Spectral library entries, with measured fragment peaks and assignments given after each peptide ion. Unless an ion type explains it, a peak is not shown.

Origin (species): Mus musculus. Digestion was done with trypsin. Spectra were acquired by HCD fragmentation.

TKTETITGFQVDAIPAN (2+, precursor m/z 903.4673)
101.071/2 (immonium Q)
102.055/1 (immonium E)
120.081/9 (immonium F)
133.061/10 (y1)
141.102/22 (internal-PA-CO)
169.097/60 (internal-PA)
187.071/3 (y2-NH3)
204.098/16 (y2)
212.139/2 (b2-H2O)
215.139/1 (internal-TI)
230.149/3 (b2)
231.098/2 (internal-TE)
284.123/10 (y3-NH3)
301.150/100 (y3)
414.234/2 (y4)
434.204/2 (internal-TGFQ)
656.360/2 (b6-H2O)
661.332/4 (b12^2)
674.373/2 (b6)
832.430/3 (b8)
979.514/1 (b9)
1107.571/4 (b10)
1206.635/2 (b11)
1321.665/1 (b12)
1392.694/5 (b13)
1487.778/2 (b14-H2O)
1505.779/3 (b14)
1506.784/4 (b14 13C)
Reliability: 99%

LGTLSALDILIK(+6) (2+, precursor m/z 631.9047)
135.122/22 (y1-H2O)
136.106/14 (y1-NH3)
143.118/16 (a2)
153.133/44 (y1)
171.113/40 (b2)
254.149/81 (b3-H2O)
266.216/14 (y2)
272.160/67 (b3)
300.154/13 (internal-ALD)
379.300/18 (y3)
387.187/11 (internal-SALD)
492.386/14 (y4)
607.412/10 (y5)
720.489/13 (y6)
791.532/20 (y7)
878.559/100 (y8)
991.650/21 (y9)
Reliability: 99%

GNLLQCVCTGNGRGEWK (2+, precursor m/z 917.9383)
129.102/5 (y1-H2O)
130.086/5 (y1-NH3)
147.113/8 (y1)
155.045/7 (b2-NH3)
159.092/5 (immonium W)
172.071/67 (b2)
199.180/5 (internal-LL-CO)
227.175/5 (internal-LL)
232.074/4 (internal-QC)
242.149/7 (internal-LQ)
257.160/20 (a3)
285.155/100 (b3)
333.191/21 (y2)
345.159/4 (internal-LQC)
370.245/8 (a4)
381.214/5 (b4-NH3)
398.239/15 (b4)
509.271/3 (b5-NH3)
519.254/4 (y4)
629.307/4 (b6)
655.287/3 (y12^2)
710.316/4 (y13-H2O^2)
710.811/9 (y13-NH3^2)
719.321/8 (y13^2)
732.377/5 (y6)
775.862/10 (y14^2)
832.403/5 (y15^2)
846.420/3 (y7)
903.439/11 (y8)
909.427/4 (precursor-NH3^2)
1004.491/14 (y9)
1090.477/4 (y10-NH3)
1107.498/32 (y10)
1206.567/17 (y11)
1292.552/5 (y12-NH3)
1309.574/42 (y12)
1419.618/4 (y13-H2O)
1420.609/9 (y13-NH3)
1437.633/25 (y13)
1502.676/4 (b15)
1550.722/5 (y14)
1551.731/5 (y14 13C)
Reliability: 99%